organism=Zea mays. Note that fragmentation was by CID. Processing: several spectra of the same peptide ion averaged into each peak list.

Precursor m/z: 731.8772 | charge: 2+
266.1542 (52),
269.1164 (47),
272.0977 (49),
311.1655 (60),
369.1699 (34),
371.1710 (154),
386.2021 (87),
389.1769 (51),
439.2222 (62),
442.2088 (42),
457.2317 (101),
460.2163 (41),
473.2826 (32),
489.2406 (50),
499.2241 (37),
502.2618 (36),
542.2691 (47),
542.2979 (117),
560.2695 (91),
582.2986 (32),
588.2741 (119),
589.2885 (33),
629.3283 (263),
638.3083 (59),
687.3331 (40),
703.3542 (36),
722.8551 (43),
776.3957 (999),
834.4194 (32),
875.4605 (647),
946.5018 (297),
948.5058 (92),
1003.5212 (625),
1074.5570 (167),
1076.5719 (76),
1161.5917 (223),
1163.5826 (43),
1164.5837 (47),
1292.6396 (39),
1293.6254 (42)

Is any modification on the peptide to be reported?
Negative.

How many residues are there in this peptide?
It contains 15 residues.

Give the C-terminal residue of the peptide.
R, arginine.

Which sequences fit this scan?
GIMSAGAVFSGVNPR
Match probability: 99%

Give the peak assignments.
y7 (776.3957); y8 (875.4605); y10 (1003.5212); y9 (946.5018); y6 (629.3283); y12 (1161.5917); y11 (1074.5570); b4-H2O (371.1710); b7 (588.2741); y5 (542.2979); y3 (386.2021); int(VNP) (311.1655); y13-NH3++ (638.3083); b4 (389.1769); parent-H2O++ (722.8551); b5-H2O (442.2088); y13 M+1 (1293.6254); b5 (460.2163); b8 (687.3331); y13 (1292.6396); b6-H2O (499.2241); y10++ (502.2618); y14++ (703.3542); b9 (834.4194)

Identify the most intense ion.
The peak at m/z 776.3957 is y7: the last 7 residues (FSGVNPR), charge 1+.

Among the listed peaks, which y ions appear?
y3, y5, y6, y7, y8, y9, y10, y11, y12, y13 and y14.

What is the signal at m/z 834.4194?
The peak at m/z 834.4194 is b9: the first 9 residues (GIMSAGAVF), charge 1+.